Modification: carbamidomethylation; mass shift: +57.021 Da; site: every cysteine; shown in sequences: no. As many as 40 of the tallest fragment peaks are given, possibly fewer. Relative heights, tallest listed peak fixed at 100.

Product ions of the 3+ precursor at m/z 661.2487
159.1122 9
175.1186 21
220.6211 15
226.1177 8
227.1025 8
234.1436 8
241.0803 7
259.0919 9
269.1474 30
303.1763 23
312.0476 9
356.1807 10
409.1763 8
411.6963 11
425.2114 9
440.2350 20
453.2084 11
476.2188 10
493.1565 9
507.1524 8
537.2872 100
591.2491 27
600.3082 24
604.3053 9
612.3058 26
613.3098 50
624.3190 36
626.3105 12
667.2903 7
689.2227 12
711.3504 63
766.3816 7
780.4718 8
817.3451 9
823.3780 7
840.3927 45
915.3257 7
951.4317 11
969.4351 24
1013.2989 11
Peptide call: VSEHS(+79.97)S(+79.97)PEEESSPHQR
Confidence: fairly confident
Runners-up: VS(+79.97)EHSS(+79.97)PEEESSPHQR, doubtful
The doubt is over which residue is modified.
Mods: phosphorylation on S5 and phosphorylation on S6; Chemical formula: C73H114N24O37P2; Calculated mass: 1980.7252 Da; Explained intensity: 69%; Bond coverage: 9 of 15; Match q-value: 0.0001; Protein match: Protein phosphatase 1 regulatory subunit 1B (Ppp1r1b, Q6J4I0); Residues: 41-56; Species: Rattus norvegicus; Measured neutral mass: 1980.724 Da; Order not fixed by the main ion series: V1-H4, S5-E8
Fragment matches for the leading candidate: 159.1122: a2 | 175.1186: y1 | 220.6211: y3(2+) | 227.1025: int PE | 241.0803: int EE-18 | 259.0919: int EE | 269.1474: y4(2+) | 303.1763: y2 | 356.1807: y6(2+) | 411.6963: y7-18(2+) | 425.2114: a4 | 440.2350: y3 | 453.2084: b4 | 476.2188: y8-18(2+) | 507.1524: b8(2+) | 537.2872: y4 | 624.3190: y5 | 689.2227: b6-98 | 711.3504: y6 | 840.3927: y7 | 915.3257: b8-98 | 951.4317: y8-18 | 969.4351: y8 | 1013.2989: b8

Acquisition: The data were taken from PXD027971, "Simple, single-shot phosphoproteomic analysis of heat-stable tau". Organisms in this study: Macaca mulatta and Rattus norvegicus. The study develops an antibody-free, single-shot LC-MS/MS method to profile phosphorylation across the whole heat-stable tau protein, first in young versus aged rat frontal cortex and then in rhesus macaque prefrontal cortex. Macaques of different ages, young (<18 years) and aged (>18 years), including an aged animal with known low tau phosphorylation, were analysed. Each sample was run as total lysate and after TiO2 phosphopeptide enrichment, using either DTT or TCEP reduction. The proteins underwent trypsin digestion. Data were collected on Q Exactive.